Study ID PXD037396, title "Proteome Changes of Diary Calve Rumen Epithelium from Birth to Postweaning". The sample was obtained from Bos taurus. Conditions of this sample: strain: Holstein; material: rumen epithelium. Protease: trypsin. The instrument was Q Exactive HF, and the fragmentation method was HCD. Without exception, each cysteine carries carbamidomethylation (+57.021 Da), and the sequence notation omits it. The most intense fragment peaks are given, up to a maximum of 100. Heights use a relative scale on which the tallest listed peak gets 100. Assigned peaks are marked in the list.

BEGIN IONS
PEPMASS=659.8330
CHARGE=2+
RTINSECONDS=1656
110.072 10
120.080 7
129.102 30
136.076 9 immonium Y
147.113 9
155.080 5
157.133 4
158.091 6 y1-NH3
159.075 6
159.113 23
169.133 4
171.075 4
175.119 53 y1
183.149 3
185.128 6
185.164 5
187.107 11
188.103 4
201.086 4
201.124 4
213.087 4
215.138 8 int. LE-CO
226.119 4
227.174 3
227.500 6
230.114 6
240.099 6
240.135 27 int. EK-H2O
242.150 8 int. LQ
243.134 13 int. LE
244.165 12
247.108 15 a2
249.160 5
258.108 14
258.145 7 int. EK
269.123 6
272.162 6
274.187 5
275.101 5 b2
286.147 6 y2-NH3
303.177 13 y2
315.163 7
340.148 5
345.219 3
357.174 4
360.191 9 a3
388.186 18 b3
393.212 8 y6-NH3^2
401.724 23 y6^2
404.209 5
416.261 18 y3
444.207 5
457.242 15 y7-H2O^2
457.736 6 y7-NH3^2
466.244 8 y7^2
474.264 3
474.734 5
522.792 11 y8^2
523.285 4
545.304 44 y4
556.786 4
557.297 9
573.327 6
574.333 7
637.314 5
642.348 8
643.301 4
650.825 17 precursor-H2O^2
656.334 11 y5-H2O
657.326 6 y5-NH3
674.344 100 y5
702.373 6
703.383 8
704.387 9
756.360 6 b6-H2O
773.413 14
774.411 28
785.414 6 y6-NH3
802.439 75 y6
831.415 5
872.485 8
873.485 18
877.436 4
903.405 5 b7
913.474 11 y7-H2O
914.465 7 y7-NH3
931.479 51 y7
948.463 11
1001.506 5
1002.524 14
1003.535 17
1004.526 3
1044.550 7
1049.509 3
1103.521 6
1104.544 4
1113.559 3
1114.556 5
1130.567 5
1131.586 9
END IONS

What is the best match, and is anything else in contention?
[Gln->pyro-Glu]-QYLEKEELQR
Estimated confidence: secure
Probable co-eluting peptide: SVQEVAEVEAVR, charge 2, m/z 658.35; its peaks: 187.107 [b2], 274.187 [y2], 444.207 [b4], 474.264 [y4], 702.373 [y6], 773.413 [y7], 872.485 [y8]